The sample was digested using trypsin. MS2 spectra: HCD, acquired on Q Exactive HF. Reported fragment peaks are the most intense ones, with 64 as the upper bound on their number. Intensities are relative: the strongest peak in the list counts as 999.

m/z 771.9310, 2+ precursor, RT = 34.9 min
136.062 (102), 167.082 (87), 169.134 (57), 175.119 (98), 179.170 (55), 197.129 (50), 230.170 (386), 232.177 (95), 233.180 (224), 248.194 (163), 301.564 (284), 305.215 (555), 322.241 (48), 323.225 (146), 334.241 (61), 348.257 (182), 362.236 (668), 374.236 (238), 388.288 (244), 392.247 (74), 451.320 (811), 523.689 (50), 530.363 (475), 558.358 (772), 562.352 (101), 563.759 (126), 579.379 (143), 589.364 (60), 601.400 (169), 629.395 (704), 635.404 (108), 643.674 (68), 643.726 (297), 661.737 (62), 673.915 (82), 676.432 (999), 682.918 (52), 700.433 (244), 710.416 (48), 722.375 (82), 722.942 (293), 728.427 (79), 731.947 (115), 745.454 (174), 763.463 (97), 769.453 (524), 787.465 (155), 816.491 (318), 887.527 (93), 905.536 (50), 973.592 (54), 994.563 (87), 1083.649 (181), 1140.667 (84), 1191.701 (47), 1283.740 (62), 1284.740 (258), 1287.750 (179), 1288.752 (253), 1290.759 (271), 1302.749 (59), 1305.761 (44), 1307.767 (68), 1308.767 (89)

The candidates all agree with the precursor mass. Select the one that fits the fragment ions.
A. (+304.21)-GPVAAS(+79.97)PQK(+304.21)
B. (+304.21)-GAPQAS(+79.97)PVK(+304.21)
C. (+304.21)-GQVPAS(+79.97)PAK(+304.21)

Candidate A: (+304.21)-GPVAAS(+79.97)PQK(+304.21). Matched ions (b and y): 7 for A, 2 for B and 3 for C.

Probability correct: 0.99
Explained peaks: 676.432 (y3); 451.320 (y1); 558.358 (b3); 629.395 (b4); 362.236 (b1); 305.215 (tag ion); 769.453 (b6-H3PO4); 530.363 (a3); 816.491 (y5-H3PO4); 722.942 (precursor-H3PO4^2+); 700.433 (b5); 1083.649 (y8-H3PO4); 745.454 (y4-H3PO4); 601.400 (a4); 579.379 (y2); 562.352 (y2-NH3); 887.527 (y6-H3PO4); 994.563 (b8-H3PO4); 334.241 (a1); 169.134 (int. PV-CO); 197.129 (int. PV)